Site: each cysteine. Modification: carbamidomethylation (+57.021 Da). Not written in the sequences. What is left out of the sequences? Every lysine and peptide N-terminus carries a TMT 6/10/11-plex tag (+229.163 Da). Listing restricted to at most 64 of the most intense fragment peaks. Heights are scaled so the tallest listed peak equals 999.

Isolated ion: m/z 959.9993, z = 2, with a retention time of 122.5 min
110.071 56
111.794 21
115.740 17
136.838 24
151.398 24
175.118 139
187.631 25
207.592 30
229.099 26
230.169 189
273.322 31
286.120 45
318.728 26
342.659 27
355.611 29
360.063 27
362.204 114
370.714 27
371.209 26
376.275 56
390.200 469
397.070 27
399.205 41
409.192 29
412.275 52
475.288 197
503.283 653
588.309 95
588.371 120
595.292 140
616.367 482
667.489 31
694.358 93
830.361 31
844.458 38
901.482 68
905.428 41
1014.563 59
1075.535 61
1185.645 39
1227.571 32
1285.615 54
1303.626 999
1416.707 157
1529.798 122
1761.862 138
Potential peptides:
  CLIPMGITSENVAER	99%
Modifications: only the fixed ones | Elemental formula: C78[13C]4H140N21[15N]O26S2 | Calculated monoisotopic mass: 1917.9855 Da | Precursor mass error: -0.8 ppm | Share of listed intensity explained: 80% | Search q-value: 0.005 | Protein match: acetyl-CoA C-acetyltransferase (ACAA1, A0ABI7WP29) | Position in protein: 179-193 | Protein's organism: Felis catus | Termini: one end was not made by the enzyme
Peak labels:
y1	175.118
y5	588.309
y8	905.428
y10	1075.535
y12	1303.626
y13	1416.707
y14	1529.798
b1	390.200
b2	503.283
b3	616.367
b5	844.458
b6	901.482
b7	1014.563
y12-H2O	1285.615
a1	362.204
a2	475.288
a3	588.371
internal-PM	229.099
internal-PMG	286.120
internal-IPMG	399.205
cleaved tag	230.169

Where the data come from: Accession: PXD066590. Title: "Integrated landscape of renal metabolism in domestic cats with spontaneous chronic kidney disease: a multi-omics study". Source species: Felis catus. Experimental condition: material: kidney cortex. Protease used: trypsin. The mass spectrometer was Orbitrap Fusion Lumos.